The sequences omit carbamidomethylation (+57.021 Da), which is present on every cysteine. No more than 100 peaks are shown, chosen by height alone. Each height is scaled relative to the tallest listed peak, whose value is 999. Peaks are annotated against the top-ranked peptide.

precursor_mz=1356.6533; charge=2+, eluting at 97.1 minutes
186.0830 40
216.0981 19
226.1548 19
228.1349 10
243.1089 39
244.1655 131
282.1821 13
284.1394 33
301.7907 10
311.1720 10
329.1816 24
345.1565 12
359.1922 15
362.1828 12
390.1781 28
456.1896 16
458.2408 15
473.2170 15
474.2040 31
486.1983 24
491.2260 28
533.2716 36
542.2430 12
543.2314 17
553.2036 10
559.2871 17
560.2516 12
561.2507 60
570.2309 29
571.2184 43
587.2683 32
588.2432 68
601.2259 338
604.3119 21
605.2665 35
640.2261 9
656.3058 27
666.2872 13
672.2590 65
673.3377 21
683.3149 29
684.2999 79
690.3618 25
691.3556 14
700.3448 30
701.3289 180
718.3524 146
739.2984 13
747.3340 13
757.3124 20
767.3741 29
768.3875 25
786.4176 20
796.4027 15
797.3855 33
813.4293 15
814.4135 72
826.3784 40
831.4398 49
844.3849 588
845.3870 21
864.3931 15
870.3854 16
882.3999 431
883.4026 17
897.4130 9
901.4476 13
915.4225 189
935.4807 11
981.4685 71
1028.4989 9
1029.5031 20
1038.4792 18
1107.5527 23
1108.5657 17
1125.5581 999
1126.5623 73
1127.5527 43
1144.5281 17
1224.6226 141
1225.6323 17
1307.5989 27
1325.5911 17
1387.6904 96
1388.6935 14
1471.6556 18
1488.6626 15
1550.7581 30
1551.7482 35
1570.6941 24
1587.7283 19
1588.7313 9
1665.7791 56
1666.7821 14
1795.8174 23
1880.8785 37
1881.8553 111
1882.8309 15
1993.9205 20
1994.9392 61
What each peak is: y2 244.1655, y3 359.1922, y5 561.2507, y6 747.3340, y7 844.3849, y8 915.4225, y9 1028.4989, y10 1125.5581, y11 1224.6226, y12 1387.6904, y13 1550.7581, y14 1665.7791, y16 1881.8553, y17 1994.9392, b3 243.1089, b4 390.1781, b5 491.2260, b6 605.2665, b7 718.3524, b8 831.4398, b12 1325.5911, b13 1488.6626, b14 1587.7283, y2-18 226.1548, y7-18 826.3784, y8-18 897.4130, y10-18 1107.5527, y13-17^2+ 767.3741, b5-18 473.2170, b5-17 474.2040, b6-17 588.2432, b7-18 700.3448, b7-17 701.3289, b8-18 813.4293, b8-17 814.4135, b9-17 901.4476, b10-18 1029.5031, b11-18 1144.5281, b12-18 1307.5989, b14-17 1570.6941, a4 362.1828, a7 690.3618, int TN 216.0981, int NI 228.1349, int PLA 282.1821, int PW 284.1394, int TNI-18 311.1720, int TNI 329.1816, int PWSD 486.1983, int PWSDD 601.2259, y7 iso1 845.3870, y10-18 iso1 1108.5657, y10 iso1 1126.5623, y11 iso1 1225.6323, y12 iso1 1388.6935, y13 iso1 1551.7482, b14 iso1 1588.7313, y14 iso1 1666.7821
Possible sequences:
- NAGFTNIISEDYYVPLAPWSDDPK, probability 0.90
Molecular formula: C125H178N28O40 | Error: +6.1 ppm | Explained intensity: 75% | Organism: Sordaria macrospora | Order not shown by the fragments: N1-G3, S9-E10, S20-D21, P23-K24

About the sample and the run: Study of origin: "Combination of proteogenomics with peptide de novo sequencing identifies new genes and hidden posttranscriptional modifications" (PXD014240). The origin of the sample is Sordaria macrospora. Sample details: strain: R19027 (wild type); genotype: wild type; genome: PRJNA391581; material: mycelium; time: 7 days; medium: BMM liquid medium; method: trypsin digestion, pH 8. Protease for the digest: trypsin.